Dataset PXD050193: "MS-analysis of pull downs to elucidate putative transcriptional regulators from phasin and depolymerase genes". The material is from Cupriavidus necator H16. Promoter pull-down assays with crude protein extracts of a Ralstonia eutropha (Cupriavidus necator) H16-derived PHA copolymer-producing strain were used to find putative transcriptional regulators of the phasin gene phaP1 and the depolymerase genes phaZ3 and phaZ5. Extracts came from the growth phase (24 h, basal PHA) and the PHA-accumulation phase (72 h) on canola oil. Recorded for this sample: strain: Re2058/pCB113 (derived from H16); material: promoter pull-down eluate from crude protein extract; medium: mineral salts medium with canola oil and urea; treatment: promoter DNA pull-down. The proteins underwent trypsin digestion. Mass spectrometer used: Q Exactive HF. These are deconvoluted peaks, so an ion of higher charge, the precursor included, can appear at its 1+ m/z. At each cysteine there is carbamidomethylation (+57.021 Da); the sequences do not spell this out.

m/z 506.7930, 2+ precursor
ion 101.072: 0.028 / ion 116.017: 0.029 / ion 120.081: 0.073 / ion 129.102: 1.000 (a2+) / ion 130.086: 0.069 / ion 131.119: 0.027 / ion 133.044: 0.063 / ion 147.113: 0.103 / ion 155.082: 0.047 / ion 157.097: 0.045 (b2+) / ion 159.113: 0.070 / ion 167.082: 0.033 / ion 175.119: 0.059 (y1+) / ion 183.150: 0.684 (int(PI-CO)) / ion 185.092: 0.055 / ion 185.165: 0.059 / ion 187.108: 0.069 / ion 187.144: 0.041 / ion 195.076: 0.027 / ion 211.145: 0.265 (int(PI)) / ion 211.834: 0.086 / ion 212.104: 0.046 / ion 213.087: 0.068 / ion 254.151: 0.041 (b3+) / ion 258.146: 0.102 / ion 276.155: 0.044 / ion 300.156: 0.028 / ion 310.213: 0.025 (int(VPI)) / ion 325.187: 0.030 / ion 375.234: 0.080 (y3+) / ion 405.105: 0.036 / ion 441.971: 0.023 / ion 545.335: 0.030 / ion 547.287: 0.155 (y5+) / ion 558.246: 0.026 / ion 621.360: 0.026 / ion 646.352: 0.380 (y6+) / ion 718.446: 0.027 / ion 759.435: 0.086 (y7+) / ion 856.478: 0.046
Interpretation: GVPIVGDSLR
Confidence: 0.99
Calculated monoisotopic mass: 1011.5713 Da
Error: +0.2 ppm
Bond coverage: 6 of 9
Taxon: Cupriavidus necator
Neutral mass: 1011.571 Da